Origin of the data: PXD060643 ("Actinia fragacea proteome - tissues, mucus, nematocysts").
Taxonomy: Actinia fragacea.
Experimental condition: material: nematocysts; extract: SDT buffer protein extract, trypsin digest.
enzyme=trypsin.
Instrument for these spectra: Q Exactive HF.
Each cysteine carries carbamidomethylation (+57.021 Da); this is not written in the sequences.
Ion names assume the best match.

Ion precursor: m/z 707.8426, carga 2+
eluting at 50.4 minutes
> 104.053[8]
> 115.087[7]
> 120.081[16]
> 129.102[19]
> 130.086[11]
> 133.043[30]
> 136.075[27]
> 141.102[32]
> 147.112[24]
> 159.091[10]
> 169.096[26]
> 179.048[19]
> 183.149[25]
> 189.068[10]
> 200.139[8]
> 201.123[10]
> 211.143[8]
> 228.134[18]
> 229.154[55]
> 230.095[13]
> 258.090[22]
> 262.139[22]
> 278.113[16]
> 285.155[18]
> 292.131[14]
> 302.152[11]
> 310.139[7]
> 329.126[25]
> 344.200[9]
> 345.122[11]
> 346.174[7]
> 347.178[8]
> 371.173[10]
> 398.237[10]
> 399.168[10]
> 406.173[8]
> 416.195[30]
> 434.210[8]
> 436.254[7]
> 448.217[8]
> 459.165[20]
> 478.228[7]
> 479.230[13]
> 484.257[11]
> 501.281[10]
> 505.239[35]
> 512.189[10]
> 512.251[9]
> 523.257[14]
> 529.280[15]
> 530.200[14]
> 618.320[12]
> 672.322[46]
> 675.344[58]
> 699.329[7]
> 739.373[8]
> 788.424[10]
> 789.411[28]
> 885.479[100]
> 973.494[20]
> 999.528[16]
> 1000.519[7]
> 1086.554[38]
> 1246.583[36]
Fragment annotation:
y8	885.479
y6	675.344
y12 2+	672.322
y10	1086.554
y11	1246.583
y4	505.239
a2	141.102
immonium C(cam)	133.043
b2	169.096
b3	329.126
int. PI-CO	183.149
y1	147.112
int. PC	258.090
y2	262.139
int. PCSN	459.165
y1-H2O	129.102
int. GLG	228.134
y9	999.528
b5	530.200
int. PC-CO	230.095
y5	618.320
int. PCS	345.122
y1-NH3	130.086
b5-H2O	512.189
y7	788.424
immonium W	159.091
y3	448.217
int. PI	211.143
precursor-NH3 2+	699.329
Sequence: APCSNPIGLGWDK
Assignment confidence: 99%
Mods: only the fixed ones
Intensity explained: 60%
Bond coverage: 12 of 12
Protein match: Uncharacterized protein LOC116303921 isoform X1 (LOC116303921, A0A6P8IT48)
Position in protein: 1009-1021
Measured neutral mass: 1413.671 Da
Order not fixed by the main ion series: none